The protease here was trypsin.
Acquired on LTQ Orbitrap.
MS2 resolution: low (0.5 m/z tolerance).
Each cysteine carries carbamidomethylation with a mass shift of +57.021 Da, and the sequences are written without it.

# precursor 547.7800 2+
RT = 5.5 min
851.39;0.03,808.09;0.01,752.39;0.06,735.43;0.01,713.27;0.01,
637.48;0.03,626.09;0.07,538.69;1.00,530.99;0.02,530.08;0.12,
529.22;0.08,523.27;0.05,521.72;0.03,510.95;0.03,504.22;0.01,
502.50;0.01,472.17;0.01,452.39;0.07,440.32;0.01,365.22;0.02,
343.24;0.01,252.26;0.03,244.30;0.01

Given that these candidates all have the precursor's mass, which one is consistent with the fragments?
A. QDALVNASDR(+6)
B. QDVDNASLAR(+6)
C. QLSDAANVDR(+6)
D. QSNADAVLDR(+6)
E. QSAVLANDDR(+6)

Result: B, QDVDNASLAR(+6). Compare the matched b and y ions: 2 for A, 9 for B, 0 for C, 1 for D and 2 for E.

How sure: 99%
Labelled peaks:
mz,ion
252.26,y2
365.22,y3
452.39,y4
523.27,y5
538.69,parent-H2O²⁺
637.48,y6
752.39,y7
851.39,y8